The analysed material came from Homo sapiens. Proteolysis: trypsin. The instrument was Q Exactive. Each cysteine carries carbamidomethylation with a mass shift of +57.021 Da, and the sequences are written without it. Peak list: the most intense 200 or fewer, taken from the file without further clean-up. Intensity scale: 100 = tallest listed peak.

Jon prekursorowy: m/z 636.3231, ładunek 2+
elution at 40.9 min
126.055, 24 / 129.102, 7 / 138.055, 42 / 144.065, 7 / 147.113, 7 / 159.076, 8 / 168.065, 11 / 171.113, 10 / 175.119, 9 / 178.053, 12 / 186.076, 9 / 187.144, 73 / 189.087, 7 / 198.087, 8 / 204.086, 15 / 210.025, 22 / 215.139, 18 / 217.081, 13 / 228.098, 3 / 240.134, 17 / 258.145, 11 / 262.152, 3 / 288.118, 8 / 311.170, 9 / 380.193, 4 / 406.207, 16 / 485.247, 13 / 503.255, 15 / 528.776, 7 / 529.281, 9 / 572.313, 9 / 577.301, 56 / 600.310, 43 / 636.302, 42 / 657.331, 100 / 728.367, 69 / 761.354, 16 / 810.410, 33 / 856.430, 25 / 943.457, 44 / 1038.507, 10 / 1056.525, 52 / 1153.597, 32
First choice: LGSASQAGPPGSSR, probability 0.99
Modified residues: none
Formula: C51H86N18O20
Precursor mass error: +4.0 ppm
Explained intensity: 41%
Bonds covered: 11 of 13
Protein match: Forkhead box protein J2 (FOXJ2, Q9P0K8)
Position in protein: 27-40
Organism: Homo sapiens
Observed mass: 1270.632 Da
Residues the ladder does not order: L1-G2, G11-S12
Peak annotations:
657.33  y7
728.37  y8
943.46  y10
600.31  y6
856.43  y9
240.13  b3-H2O
406.21  y4
503.26  y5
485.25  y5-H2O
258.15  b3
171.11  b2
311.17  b4-H2O
175.12  y1
159.08  SA internal
262.15  y2